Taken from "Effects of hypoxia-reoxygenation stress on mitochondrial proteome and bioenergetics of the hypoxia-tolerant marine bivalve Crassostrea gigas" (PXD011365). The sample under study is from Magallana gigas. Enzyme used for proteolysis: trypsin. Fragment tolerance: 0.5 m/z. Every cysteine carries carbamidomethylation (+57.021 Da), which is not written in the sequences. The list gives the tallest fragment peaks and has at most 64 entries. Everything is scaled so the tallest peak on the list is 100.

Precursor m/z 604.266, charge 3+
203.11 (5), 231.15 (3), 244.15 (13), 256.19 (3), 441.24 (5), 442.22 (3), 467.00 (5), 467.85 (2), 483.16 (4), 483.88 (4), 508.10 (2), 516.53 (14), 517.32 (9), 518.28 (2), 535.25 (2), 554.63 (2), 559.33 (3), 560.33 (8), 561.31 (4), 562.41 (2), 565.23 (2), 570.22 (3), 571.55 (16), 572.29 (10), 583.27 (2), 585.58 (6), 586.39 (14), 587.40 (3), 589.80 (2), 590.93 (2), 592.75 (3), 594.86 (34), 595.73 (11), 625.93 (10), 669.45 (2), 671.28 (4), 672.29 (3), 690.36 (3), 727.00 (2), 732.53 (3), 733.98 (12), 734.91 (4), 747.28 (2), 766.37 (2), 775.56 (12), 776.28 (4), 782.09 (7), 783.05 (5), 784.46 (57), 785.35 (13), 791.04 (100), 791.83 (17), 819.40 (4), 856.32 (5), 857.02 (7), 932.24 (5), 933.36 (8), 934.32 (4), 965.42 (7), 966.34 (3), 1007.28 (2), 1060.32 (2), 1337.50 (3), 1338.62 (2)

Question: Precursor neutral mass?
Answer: Take the m/z, subtract 1.00728, multiply what remains by 3, and you get 1809.776 Da.

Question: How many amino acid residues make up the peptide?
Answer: Residues: 16.

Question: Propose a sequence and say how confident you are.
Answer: VMNSEGEMTEKSEDPK (99%)

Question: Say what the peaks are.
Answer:
203.11  a2+
231.15  b2+
244.15  y2+
571.55  y15+++
625.93  y11++
690.36  y12++
727.00  b13++
733.98  y13++
747.28  b7+
775.56  b14-H2O++
784.46  b14++
791.04  y14++
856.32  y15++
933.36  y8+
934.32  y8+ isotope